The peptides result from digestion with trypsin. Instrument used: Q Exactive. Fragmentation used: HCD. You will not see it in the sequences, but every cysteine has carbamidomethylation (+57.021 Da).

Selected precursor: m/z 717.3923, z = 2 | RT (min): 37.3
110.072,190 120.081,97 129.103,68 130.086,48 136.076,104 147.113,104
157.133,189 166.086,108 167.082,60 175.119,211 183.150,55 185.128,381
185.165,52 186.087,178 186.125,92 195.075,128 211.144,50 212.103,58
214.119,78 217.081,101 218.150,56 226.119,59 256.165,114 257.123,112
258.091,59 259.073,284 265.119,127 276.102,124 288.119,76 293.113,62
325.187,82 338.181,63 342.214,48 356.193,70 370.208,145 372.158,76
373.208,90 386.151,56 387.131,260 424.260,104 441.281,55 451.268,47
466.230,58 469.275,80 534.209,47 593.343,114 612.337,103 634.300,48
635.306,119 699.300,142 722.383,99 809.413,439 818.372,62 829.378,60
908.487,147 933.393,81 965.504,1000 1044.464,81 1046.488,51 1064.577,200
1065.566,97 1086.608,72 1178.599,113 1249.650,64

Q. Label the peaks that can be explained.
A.
136.076  imm Y
157.133  a_2
175.119  y_1
185.128  b_2
186.087  internal AN
186.125  internal NV-CO
214.119  internal NV
217.081  internal SE
256.165  b_3
257.123  internal AAN
288.119  internal SEA
338.181  y_2
342.214  a_4
356.193  internal AANV
370.208  b_4
441.281  a_5
451.268  y_3
469.275  b_5
593.343  y_5
722.383  y_6
809.413  y_7
908.487  y_8
965.504  y_9
1064.577  y_10
1249.650  y_12

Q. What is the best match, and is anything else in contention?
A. LAANVGVSEAALYR
Probability: 0.99

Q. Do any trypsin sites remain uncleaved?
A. There are none.

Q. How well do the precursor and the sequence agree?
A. Referenced to the computed m/z of 717.3910, the error is +1.8 ppm.